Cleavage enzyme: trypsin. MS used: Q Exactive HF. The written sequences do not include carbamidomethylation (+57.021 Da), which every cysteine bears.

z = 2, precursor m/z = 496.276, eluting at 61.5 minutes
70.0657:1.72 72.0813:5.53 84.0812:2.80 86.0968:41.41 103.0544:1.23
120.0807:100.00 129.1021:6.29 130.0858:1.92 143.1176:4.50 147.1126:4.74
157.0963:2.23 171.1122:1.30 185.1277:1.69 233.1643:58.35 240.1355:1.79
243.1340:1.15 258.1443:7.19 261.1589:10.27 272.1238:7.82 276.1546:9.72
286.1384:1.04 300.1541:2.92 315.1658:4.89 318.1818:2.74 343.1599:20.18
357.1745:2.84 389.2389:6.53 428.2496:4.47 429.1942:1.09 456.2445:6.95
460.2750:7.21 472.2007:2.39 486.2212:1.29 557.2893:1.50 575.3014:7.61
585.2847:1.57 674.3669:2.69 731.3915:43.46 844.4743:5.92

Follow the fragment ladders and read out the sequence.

Converting the precursor at m/z 496.276 (2+) to neutral mass gives 990.537 Da.

With water plus a proton (19.018) as the starting point, the y ladder from the C-terminus reads:
y1 147.1126: +128.0948 = K
y2 276.1546: +129.0420 = E
y3 389.2389: +113.0843 = L/I
y4 460.2750: +71.0361 = A
y5 575.3014: +115.0264 = D
y6 674.3669: +99.0655 = V
y7 731.3915: +57.0246 = G
y8 844.4743: +113.0828 = L/I
How far from the last y ion to MH+? 147.07 = F

b series, read from the N-terminus, beginning at a proton (1.007):
b2 261.1589: +260.1516 = a gap consistent with F + L/I
b3 318.1818: +57.0229 = G

The match is the peptide FLGVDAIEK. Its calculated mass is 990.539 Da. Caveat: nothing in these steps tells L from I.

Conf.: 0.99
Ions assigned: 72.0813 imm(V), 84.0812 imm(K-NH3), 86.0968 imm(L/I), 120.0807 imm(F), 129.1021 y(1)-H2O, 130.0858 y(1)-NH3, 143.1176 internal LG-CO, 147.1126 y(1), 157.0963 internal GV, 171.1122 internal LG, 185.1277 internal AI, 233.1643 a(2), 243.1340 internal IE, 258.1443 y(2)-H2O, 261.1589 b(2), 272.1238 internal GVD, 276.1546 y(2), 286.1384 internal VDA, 300.1541 internal DAI, 318.1818 b(3), 343.1599 internal GVDA, 389.2389 y(3), 429.1942 internal DAIE, 460.2750 y(4), 557.2893 y(5)-H2O, 575.3014 y(5), 674.3669 y(6), 731.3915 y(7), 844.4743 y(8)